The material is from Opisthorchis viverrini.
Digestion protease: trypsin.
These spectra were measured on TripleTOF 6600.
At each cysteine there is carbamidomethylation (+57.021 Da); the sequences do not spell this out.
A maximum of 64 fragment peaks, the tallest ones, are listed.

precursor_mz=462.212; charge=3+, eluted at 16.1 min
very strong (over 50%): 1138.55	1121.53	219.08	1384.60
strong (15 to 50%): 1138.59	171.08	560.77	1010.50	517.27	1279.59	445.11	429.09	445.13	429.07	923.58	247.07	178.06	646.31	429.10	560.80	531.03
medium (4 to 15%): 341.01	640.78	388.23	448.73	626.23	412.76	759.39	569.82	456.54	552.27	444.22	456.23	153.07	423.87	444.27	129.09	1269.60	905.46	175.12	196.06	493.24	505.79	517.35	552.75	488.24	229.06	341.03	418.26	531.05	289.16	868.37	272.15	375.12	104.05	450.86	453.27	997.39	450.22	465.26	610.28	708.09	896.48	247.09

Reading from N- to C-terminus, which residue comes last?
Arginine, written R.

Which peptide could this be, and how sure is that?
DMQNHLEEVNR
Confidence: near certain, 99%
Runners-up: none found

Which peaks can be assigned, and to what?
104.05 imm. M; 175.12 y1; 219.08 a2; 229.06 b2-H2O; 247.07 b2; 289.16 y2; 388.23 y3; 448.73 y7 2+; 456.54 p-NH3 3+; 517.27 y4; 560.77 y9-H2O 2+; 626.23 b5; 646.31 y5; 759.39 y6; 868.37 b7; 997.39 b8; 1010.50 y8; 1121.53 y9-NH3; 1138.55 y9; 1269.60 y10

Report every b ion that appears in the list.
b2, b5, b7 and b8.

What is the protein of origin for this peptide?
FERM domain-containing protein (T265_01853, A0A074ZYC4), residues 836 to 846; the same sequence is also encoded elsewhere (other genes: 1).